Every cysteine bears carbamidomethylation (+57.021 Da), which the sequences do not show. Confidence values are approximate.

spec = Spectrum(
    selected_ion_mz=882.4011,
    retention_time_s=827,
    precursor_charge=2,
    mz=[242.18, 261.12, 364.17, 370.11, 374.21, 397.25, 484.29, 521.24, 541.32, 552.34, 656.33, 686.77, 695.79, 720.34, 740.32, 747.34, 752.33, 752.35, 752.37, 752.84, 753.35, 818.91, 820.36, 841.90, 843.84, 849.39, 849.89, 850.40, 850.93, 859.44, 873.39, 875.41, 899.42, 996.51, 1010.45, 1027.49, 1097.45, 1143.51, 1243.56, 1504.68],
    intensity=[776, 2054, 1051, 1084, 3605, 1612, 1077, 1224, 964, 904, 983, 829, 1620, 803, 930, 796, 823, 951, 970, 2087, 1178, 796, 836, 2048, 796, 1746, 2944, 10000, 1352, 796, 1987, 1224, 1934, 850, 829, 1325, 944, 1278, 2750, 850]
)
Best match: IM[+15.9949]IM[+15.9949]TDQDQDGSHIK
Reliability: 99%
PTMs: oxidation on M2 and oxidation on M4
Chemical formula: C71H118N20O28S2
Calculated monoisotopic mass: 1762.7866 Da
Matched intensity: 56%
Neutral mass: 1762.788 Da
Order not fixed by the main ion series: I1-M2, T5-D6, D8-Q9, H13-K15
Peaks accounted for: y2-H2O 242.18, b2 261.12, b3 374.21, y3 397.25, y4 484.29, b4 521.24, y5 541.32, y6 656.33, y12++ 695.79, y13-CH4SO++ 720.34, y13++ 752.33, p-CH4SO++ 850.40, p-H2O++ 873.39, y8 899.42, y9-NH3 1010.45, y9 1027.49, y11 1243.56

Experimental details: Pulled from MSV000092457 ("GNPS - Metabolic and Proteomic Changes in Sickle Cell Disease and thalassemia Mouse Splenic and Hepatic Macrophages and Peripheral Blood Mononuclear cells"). Species of origin: Mus musculus. Sample conditions: material: spleen macrophages; health: beta-thalassemia; genotype: Hbbth3/+ (heterozygous beta1/beta2 globin deletion). Protease: trypsin. MS instrument: timsTOF Pro 2.